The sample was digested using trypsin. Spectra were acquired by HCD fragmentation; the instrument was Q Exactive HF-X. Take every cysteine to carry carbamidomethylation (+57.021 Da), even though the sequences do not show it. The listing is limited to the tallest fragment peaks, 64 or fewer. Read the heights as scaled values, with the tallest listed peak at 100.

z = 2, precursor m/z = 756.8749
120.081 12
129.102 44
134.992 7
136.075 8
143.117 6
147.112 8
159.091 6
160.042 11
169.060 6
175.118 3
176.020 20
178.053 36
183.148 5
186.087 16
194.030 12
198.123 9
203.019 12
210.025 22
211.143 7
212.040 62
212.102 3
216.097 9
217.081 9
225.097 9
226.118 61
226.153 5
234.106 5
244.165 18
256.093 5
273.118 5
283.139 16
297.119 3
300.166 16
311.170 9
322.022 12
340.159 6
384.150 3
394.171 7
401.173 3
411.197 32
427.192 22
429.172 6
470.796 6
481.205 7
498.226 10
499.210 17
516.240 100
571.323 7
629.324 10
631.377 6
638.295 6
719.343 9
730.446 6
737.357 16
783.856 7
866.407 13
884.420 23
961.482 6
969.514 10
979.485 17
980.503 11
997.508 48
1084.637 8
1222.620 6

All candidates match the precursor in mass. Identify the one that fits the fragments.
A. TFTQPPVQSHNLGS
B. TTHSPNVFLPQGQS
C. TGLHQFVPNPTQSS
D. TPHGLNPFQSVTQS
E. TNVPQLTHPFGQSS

Candidate B, TTHSPNVFLPQGQS.

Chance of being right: 99%
Interpreted peaks: 120.081 Imm-F; 216.097 y2-H2O; 217.081 y2-NH3; 234.106 y2; 273.118 y3-H2O; 283.139 internal-PQG; 311.170 internal-PNV; 340.159 b3; 401.173 y4-H2O; 411.197 internal-PQGQ; 427.192 b4; 498.226 y5-H2O; 499.210 y5-NH3; 516.240 y5; 571.323 internal-PNVFL; 629.324 y6; 638.295 b6; 719.343 b7-H2O; 737.357 b7; 866.407 b8-H2O; 884.420 b8; 969.514 a9; 997.508 b9; 1222.620 b11